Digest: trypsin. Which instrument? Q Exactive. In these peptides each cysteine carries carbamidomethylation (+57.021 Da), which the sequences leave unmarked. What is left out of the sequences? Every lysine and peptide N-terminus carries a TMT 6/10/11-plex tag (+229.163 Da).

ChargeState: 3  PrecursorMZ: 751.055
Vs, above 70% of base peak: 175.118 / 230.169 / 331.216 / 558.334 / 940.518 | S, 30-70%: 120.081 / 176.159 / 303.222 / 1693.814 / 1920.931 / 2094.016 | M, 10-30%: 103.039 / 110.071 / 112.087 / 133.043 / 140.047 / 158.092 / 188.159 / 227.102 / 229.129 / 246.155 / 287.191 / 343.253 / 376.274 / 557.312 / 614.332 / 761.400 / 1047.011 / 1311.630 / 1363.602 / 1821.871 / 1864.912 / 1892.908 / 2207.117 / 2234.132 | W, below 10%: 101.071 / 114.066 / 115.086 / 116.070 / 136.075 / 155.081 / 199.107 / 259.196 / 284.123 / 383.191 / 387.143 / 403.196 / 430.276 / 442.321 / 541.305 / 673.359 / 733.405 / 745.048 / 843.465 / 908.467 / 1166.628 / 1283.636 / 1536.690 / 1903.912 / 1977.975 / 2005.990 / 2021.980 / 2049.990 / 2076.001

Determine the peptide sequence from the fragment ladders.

The neutral mass calculated from the precursor m/z 751.055 and charge 3+ is 2250.143 Da.

From the C-terminus, the y series, with water plus one proton (19.018) as its origin:
y1 175.118: +156.100 = R
y2 246.155: +71.037 = A
y4 430.276: +184.121 = a gap, perhaps A + L/I
y5 558.334: +128.058 = Q
y6 673.359: +115.025 = D
y8 843.465: +170.106 = a gap, perhaps A + V, or G + L/I
y9 940.518: +97.053 = P
y? 1920.931: +980.413 = a gap, left open
From the final y ion to the full peptide (MH+): 330.22 = T with the terminal +229.16

In the b series, reading runs from the N-terminus and begins at a proton (1.007):
b1 331.216: +330.209 = T with the terminal +229.16
b3 557.312: +226.096 = a gap, perhaps E + P
b4 614.332: +57.020 = G
b5 761.400: +147.068 = F
b6 908.467: +147.067 = F
b? 1311.630: +403.163 = a gap, left open
b? 1693.814: +382.184 = a gap, left open
b? 1821.871: +128.057 = Q
b? 1892.908: +71.037 = A
b? 2005.990: +113.082 = L/I
MH+ - H2O - last b ion: 227.15 = a gap, perhaps A + R

Reading, N- to C-terminus: T[226.096 Da]GFF[403.163 Da]P[170.106 Da]DQALAR (unresolved stretches are given as masses). L stands for leucine or isoleucine, which have the same mass.

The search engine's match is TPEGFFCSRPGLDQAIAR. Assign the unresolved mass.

Gap 226.096 -> PE (226.095)
Gap 403.163 -> C(cam)SR (403.164)
Gap 170.106 -> GL (170.106)
Its calculated mass is 2250.142 Da, and the precursor gives 2250.143.

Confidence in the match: very high
Explained peaks:
whole tag 230.169
y1 175.118
b1 331.216
y5 558.334
y9 940.518
immonium F 120.081
y17 1920.931
a1 303.222
b13 1693.814
b5 761.400
immonium C(cam) 133.043
b4 614.332
b9 1311.630
b15 1892.908
b14 1821.871
y1-17 158.092
immonium R-17 112.087
y2-17 229.129
a15 1864.912
b3 557.312
PE internal 227.102
y2 246.155
b6 908.467
PGLD internal 383.191
PE-28 internal 199.107
y4 430.276
a5 733.405
PEG internal 284.123
y17-17 1903.912
y6 673.359
y8 843.465
b16 2005.990
y11-17 1166.628
parent-18^3+ 745.048
immonium Q 101.071
a9 1283.636
y5-17 541.305
PG internal 155.081